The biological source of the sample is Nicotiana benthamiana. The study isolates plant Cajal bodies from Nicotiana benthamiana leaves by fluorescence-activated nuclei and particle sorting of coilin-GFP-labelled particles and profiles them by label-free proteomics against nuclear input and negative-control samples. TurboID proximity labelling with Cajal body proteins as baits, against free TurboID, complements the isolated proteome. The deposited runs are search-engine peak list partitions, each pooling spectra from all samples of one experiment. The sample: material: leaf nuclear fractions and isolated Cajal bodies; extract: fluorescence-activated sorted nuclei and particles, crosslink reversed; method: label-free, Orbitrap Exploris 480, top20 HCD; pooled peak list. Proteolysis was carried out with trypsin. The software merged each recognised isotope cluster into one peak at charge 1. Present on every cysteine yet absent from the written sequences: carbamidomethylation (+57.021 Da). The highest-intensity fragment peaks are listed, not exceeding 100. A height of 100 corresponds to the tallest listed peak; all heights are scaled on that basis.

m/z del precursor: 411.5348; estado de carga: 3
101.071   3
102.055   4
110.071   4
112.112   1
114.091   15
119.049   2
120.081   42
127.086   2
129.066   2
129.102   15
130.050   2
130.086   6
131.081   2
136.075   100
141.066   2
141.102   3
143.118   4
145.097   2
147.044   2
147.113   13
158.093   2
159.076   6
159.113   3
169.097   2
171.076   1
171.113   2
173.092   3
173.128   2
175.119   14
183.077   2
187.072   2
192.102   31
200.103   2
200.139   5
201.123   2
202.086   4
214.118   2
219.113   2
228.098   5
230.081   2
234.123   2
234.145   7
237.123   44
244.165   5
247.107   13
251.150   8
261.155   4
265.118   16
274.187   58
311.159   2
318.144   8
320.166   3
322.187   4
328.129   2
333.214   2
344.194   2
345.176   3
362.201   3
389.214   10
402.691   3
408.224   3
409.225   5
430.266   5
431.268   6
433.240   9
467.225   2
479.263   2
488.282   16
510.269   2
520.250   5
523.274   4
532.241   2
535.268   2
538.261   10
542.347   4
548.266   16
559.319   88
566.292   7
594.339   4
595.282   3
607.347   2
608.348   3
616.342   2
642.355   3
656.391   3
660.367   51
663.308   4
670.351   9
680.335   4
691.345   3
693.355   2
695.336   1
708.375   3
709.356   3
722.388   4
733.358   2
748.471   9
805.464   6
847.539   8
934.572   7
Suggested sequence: LHASEFDAQSK
Assignment confidence: very strong
Also possible: none
Molecular formula: C53H81N15O19
Explained intensity: 19%
Bond coverage: 8 of 10
Precursor neutral mass: 1231.583 Da
Order not shown by the fragments: L1-H2, S4-E5
Fragment assignments: [(120.081, "immonium F"), (548.266, "y5"), (129.102, "y1-H2O"), (147.113, "y1"), (538.261, "b5"), (433.240, "y4"), (251.150, "b2"), (234.145, "y2"), (130.086, "y1-NH3"), (520.250, "b5-H2O"), (110.071, "immonium H"), (322.187, "b3"), (102.055, "immonium E"), (345.176, "y3-NH3"), (362.201, "y3"), (173.092, "y3-NH3++"), (101.071, "immonium Q"), (344.194, "y3-H2O"), (510.269, "a5"), (695.336, "y6")]